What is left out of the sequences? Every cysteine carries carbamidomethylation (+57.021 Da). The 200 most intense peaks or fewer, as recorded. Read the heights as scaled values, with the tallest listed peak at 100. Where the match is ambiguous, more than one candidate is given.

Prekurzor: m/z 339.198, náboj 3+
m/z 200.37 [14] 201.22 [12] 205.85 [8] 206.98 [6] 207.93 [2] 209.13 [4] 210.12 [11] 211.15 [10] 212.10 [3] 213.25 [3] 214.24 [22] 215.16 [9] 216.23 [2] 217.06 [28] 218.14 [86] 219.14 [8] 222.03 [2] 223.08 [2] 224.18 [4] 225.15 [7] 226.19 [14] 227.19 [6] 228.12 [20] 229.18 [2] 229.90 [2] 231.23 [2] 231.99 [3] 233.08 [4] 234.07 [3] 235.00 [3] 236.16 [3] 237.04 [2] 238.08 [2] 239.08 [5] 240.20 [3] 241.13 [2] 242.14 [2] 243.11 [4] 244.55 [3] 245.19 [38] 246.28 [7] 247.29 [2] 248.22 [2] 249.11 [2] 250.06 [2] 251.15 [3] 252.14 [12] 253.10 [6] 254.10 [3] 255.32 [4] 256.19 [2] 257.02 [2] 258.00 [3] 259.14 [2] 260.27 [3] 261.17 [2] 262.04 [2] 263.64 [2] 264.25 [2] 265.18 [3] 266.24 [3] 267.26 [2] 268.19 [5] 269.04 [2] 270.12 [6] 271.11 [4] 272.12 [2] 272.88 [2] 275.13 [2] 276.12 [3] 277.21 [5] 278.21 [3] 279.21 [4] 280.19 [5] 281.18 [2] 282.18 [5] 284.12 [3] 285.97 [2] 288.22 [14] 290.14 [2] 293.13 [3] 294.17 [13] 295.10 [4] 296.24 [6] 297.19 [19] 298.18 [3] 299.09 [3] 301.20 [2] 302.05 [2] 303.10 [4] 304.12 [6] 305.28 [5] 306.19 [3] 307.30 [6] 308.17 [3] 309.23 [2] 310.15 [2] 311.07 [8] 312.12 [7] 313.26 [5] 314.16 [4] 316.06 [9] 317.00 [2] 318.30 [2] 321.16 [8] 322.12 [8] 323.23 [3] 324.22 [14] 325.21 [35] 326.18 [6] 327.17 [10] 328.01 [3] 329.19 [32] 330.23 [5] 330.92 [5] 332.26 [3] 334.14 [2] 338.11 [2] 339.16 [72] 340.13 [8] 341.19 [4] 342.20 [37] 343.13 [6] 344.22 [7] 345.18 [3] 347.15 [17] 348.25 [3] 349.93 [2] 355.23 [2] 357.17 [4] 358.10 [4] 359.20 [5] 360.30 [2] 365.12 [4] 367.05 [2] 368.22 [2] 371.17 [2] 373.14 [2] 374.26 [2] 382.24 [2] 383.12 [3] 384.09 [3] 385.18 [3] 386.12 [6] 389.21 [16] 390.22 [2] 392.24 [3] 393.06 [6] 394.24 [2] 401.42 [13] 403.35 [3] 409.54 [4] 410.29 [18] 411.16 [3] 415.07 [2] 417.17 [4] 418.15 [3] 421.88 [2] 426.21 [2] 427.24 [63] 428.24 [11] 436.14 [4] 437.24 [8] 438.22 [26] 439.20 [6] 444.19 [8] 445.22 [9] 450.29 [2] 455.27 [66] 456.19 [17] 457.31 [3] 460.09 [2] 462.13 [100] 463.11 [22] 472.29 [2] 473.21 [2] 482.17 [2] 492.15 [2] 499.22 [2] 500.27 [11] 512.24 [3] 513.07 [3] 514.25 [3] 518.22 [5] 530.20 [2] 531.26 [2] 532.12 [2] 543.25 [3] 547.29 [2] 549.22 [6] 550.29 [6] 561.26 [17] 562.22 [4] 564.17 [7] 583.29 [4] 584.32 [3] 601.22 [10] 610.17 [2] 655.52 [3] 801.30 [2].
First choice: KVNIVDEAK [almost certain]
Calculated monoisotopic mass: 1014.5710 Da; Cleavages seen: 5 of 8; Protein match: Putative ABC transporter substrate-binding lipoprotein YvgL (yvgL, O32208); Location: 205-213
Fragment matches:
* 218.14 = y2 +AK
* 347.15 = y3 +E
* 462.13 = y4 +D
* 561.26 = y5 +V
* 342.20 = b3 +KVN
* 455.27 = b4 +I
* 210.12 = b2-H2O
* 324.22 = b3-H2O
* 437.24 = b4-H2O
* 228.12 = b2 or b4++
* 456.19 = b4 13C
* 463.11 = y4 13C
* 562.22 = y5 13C

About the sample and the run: Taxonomy: Bacillus subtilis subsp. subtilis NCIB 3610 = ATCC 6051 = DSM 10. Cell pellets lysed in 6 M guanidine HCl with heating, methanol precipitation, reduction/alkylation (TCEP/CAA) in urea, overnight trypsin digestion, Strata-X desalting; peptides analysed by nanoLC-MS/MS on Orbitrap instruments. Recorded for this sample: strain: NCIB 3610; material: pellicle biofilm cells; time: 28 h. The sample was digested using trypsin. Precursors were fragmented using HCD. Expect fragment mass errors of up to 0.5 m/z.